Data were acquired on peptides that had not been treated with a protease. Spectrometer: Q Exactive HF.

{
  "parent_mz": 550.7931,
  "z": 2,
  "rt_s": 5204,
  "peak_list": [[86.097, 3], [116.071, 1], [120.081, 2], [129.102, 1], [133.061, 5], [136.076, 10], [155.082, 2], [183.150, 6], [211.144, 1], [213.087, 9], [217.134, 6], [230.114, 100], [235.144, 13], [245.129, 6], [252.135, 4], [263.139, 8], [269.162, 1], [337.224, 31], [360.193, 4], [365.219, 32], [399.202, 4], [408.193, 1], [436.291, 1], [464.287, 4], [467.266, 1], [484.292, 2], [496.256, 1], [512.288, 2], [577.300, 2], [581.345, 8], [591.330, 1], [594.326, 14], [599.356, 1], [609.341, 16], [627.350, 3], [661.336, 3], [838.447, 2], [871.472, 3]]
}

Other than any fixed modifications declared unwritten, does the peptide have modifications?
No, none.

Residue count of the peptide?
The peptide has 10 residues.

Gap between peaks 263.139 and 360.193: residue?
The two peaks differ by 97.054; this matches proline (P), residue mass 97.053.

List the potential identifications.
  VYPFPGPIPN: confident

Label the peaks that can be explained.
86.097: imm(L/I) | 120.081: imm(F) | 133.061: y1 | 136.076: imm(Y) | 155.082: PG internal | 183.150: PI-CO internal | 211.144: PI internal | 213.087: y2-NH3 | 230.114: y2 | 235.144: a2 | 245.129: b2-H2O | 252.135: PGP internal | 263.139: b2 | 360.193: b3 | 365.219: PGPI internal | 399.202: PFPG internal | 408.193: YPF internal | 496.256: PFPGP internal | 577.300: y6-NH3 | 594.326: y6 | 609.341: PFPGPI internal | 661.336: b6 | 838.447: y8 | 871.472: b8

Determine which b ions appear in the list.
b2, b3, b6 and b8.

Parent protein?
Beta-casein (CSN2, P02666, Bos taurus), residues 74 to 83.

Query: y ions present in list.
y1, y2, y6 and y8.

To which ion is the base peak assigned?
Ion y2 is the peak at m/z 230.114: the last 2 residues (PN), charge 1+.